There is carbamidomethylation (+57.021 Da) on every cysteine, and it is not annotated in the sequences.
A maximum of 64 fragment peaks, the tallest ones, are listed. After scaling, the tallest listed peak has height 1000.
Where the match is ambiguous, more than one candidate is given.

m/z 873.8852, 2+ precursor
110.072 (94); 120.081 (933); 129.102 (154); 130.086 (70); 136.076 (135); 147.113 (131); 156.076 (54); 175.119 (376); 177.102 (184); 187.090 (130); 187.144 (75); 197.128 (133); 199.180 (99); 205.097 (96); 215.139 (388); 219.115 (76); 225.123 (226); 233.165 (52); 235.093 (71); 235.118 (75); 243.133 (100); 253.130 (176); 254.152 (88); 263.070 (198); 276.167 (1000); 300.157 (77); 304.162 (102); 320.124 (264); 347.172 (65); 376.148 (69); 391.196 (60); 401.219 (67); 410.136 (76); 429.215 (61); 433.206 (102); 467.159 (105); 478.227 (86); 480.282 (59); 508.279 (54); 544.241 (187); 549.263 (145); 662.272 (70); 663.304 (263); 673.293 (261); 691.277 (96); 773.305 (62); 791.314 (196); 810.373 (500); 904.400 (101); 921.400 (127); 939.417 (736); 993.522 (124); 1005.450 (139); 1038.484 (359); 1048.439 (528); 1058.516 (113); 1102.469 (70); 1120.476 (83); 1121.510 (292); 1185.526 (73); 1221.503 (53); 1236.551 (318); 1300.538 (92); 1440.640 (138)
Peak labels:
175.119 → y1 +R
276.167 → y2 +T
391.196 → y3 +D
478.227 → y4 +S
549.263 → y5 +A
663.304 → y6 +N
810.373 → y7 +F
939.417 → y8 +E
1038.484 → y9 +V
1185.526 → y10 +M(+15.99)
1300.538 → y11 +D
243.133 → b2 +EL
300.157 → b3 +G
921.400 → y8-H2O
1236.551 → y11-CH4SO
1440.640 → y13-CH4SO
225.123 → b2-H2O
429.215 → b4-H2O
544.241 → b5-H2O
691.277 → b6-H2O
215.139 → a2
177.102 → internal-GF-CO
205.097 → internal-GF
263.070 → internal-DM(+15.99)
320.124 → internal-GFD
410.136 → internal-FDM(+15.99)
433.206 → internal-LGFD
467.159 → internal-GFDM(+15.99)
120.081 → imm. F
Likeliest peptide: ELGFDM(+15.99)VEFNASDTR
Reliability: near certain, 99%
Modified residues: oxidation on M6
Monoisotopic mass: 1745.7567 Da
Precursor error: -0.5 ppm
Intensity explained: 64%
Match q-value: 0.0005
Observed mass: 1745.756 Da
Order not shown by the fragments: E1-L2

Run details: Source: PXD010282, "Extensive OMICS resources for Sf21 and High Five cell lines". Species in the dataset: Spodoptera frugiperda and Trichoplusia ni. Sample details: strain: Sf21; material: cells; extract: tryptic peptides, high pH reversed-phase prefractionated; method: MaxQuant Andromeda peak list, HCD FTMS. Digest: trypsin. Note that fragments of known charge are reported as if singly charged.